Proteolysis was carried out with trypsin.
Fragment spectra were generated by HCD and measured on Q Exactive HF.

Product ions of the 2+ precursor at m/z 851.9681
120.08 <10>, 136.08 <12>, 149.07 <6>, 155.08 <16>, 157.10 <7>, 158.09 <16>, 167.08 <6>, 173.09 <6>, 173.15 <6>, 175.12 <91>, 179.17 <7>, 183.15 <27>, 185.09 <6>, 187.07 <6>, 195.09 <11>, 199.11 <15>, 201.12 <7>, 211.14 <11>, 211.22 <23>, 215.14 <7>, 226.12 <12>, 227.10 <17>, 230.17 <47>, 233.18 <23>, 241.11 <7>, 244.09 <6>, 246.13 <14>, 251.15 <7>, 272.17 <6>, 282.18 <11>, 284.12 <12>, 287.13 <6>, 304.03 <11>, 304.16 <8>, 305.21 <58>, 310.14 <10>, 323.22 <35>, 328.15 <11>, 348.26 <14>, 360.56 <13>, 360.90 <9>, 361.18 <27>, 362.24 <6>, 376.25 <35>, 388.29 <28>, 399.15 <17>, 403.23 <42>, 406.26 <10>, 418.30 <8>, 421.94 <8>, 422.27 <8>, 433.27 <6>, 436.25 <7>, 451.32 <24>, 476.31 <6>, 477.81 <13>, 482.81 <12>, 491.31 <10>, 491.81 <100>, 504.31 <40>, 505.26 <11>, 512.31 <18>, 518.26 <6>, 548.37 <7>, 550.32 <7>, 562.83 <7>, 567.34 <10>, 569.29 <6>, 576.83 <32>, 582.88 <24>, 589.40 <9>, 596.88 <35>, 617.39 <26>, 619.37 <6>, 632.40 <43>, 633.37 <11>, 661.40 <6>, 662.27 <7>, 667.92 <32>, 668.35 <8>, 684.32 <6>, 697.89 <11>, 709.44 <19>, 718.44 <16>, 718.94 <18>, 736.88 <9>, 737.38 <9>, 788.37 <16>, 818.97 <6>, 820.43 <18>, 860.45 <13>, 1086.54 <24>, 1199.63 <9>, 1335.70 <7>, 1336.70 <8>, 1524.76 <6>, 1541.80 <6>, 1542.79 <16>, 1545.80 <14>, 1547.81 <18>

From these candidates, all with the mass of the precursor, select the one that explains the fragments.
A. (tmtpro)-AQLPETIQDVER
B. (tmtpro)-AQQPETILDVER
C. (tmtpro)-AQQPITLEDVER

A

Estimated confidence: near certain, 99%
Fragment annotation: [(158.09, "y1-17"), (175.12, "y1"), (287.13, "y2-17"), (304.16, "y2"), (305.21, "intact tag"), (310.14, "int PET-18"), (328.15, "int PET"), (348.26, "a1"), (376.25, "b1"), (403.23, "y3"), (476.31, "a2"), (504.31, "b2"), (518.26, "y4"), (569.29, "int PETIQ"), (589.40, "a3"), (617.39, "b3"), (684.32, "int PETIQD"), (860.45, "y7"), (1086.54, "y9"), (1199.63, "y10")]